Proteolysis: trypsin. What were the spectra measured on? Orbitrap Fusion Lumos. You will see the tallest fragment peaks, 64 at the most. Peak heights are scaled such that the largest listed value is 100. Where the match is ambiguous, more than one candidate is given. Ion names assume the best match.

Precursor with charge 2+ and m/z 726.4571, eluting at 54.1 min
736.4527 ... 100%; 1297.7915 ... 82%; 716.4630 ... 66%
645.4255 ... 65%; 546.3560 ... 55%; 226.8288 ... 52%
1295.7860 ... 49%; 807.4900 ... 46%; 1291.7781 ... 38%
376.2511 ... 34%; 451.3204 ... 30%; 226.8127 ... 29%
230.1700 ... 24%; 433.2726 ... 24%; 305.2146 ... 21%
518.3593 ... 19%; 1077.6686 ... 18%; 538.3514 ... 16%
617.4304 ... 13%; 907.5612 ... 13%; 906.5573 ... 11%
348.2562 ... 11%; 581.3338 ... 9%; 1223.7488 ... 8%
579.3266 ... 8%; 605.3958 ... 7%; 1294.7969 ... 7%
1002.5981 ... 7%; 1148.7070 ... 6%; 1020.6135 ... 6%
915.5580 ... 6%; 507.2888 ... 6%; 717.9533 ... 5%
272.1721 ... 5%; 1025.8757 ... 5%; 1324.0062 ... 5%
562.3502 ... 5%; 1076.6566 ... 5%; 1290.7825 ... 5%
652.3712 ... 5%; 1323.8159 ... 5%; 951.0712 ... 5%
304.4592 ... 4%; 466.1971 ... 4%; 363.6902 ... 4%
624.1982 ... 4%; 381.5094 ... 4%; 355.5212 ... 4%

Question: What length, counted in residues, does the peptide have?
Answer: Number of residues: 9.

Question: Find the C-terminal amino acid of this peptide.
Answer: Lysine, symbol K.

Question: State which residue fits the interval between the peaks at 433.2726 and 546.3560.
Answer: A difference of 113.0834 is observed; it matches leucine or isoleucine (L/I), residue mass 113.0841.

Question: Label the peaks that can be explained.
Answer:
m/z 451.3204: y1+ +K[+304.2071]
m/z 538.3514: y2+ +S
m/z 736.4527: y4+ +PT
m/z 807.4900: y5+ +A
m/z 906.5573: y6+ +V
m/z 1076.6566: y8+ +GL
m/z 376.2511: b1+ +[+304.2071]-A
m/z 433.2726: b2+ +G
m/z 546.3560: b3+ +L
m/z 645.4255: b4+ +V
m/z 716.4630: b5+ +A
m/z 348.2562: a1+
m/z 518.3593: a3+
m/z 617.4304: a4+
m/z 305.2146: whole tag
m/z 907.5612: y6+ 13C

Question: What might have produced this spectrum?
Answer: [+304.2071]-AGLVAPTSK[+304.2071] 0.99

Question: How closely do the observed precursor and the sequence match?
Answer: Error in ppm: -0.6 (calculated m/z 726.4575).

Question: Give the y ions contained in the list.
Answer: y1, y2, y4, y5, y6 and y8.

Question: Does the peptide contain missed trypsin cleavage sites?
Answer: Missed sites: 0.

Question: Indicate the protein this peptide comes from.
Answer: Uncharacterized protein (Bd3133, Q6MIM1), residues 127 to 135.